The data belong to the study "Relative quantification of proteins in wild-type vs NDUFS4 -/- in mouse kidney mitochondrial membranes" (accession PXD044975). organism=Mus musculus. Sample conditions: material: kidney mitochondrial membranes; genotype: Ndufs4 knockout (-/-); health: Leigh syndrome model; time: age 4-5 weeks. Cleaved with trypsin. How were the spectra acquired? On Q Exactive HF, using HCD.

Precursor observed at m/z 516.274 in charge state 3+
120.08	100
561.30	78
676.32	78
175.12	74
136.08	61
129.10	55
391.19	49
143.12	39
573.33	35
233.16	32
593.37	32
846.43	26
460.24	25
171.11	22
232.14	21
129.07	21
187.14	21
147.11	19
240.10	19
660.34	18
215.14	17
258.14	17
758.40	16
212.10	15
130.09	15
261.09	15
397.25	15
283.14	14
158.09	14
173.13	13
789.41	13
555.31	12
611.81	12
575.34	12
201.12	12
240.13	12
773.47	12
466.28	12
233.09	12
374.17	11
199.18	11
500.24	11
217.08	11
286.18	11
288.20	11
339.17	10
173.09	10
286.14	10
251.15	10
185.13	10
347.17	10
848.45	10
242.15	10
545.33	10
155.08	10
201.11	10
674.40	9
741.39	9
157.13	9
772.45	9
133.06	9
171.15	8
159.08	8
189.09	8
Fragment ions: y1 +R = 175.12 | y3 +SE = 391.19 | y5 +GL = 561.30 | y6 +D = 676.32 | y7 +L = 789.41 | y8 +G = 846.43 | b2 +KE = 258.14 | b4 +TT = 460.24 | b5 +I = 573.33 | b7 +QG = 758.40 | y1-NH3 = 158.09 | y3-NH3 = 374.17 | b2-H2O = 240.13 | b5-H2O = 555.31 | a5 = 545.33 | internal GLD = 286.14
Proposed peptides:
* KETTIQGLDGLSER, 0.99
Mods: none | Chemical formula: C64H111N19O25 | Explained intensity: 36% | Backbone bonds with an ion: 9 of 13 | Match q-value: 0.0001 | Precursor neutral mass: 1545.800 Da | Cleavage: one end was not made by the enzyme | Stretches of unproven order: K1-E2, G10-L11, S12-E13